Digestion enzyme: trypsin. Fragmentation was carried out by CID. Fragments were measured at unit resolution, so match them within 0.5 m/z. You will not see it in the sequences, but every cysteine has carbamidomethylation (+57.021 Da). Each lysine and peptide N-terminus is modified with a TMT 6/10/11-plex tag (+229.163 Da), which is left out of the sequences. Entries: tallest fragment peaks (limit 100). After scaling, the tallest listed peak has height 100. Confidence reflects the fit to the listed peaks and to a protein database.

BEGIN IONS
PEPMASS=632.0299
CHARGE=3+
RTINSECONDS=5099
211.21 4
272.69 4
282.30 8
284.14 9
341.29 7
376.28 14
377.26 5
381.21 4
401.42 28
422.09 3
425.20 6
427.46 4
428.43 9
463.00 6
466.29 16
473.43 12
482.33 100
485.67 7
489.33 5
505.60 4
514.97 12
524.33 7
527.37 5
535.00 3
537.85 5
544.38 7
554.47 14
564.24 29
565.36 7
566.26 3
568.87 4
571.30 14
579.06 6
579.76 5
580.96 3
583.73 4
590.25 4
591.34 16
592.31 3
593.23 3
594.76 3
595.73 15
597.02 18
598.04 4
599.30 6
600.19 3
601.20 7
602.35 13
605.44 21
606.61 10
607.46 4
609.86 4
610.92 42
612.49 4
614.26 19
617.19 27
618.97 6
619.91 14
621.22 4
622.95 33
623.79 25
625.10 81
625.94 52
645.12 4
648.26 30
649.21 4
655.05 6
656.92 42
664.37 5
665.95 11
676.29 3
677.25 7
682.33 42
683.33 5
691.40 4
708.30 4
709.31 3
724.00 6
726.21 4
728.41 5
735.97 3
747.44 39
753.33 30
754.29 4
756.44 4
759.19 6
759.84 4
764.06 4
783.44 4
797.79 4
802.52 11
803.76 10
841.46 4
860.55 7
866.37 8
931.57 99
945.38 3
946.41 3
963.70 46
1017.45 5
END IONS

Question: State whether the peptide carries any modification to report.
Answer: The answer is no.

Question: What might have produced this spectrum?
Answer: VVYGPGEPLAGTVHLR
Conf.: confident, 99%

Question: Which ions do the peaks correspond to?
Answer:
  482.33 y9^2+
  931.57 b7
  625.10 y5
  963.70 y9
  682.33 y6
  753.33 y7
  648.26 b4
  466.29 b7^2+
  591.34 b3
  571.30 b9^2+
  473.43 y9-H2O^2+
  514.97 b8^2+
  802.52 b6
  428.43 b2
  866.37 y8
  524.33 y4
  425.20 y3
  683.33 y6 iso1
  649.21 b4 iso1
  754.29 y7 iso1
  592.31 b3 iso1

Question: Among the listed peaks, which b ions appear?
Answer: b2, b3, b4, b6, b7, b8 and b9.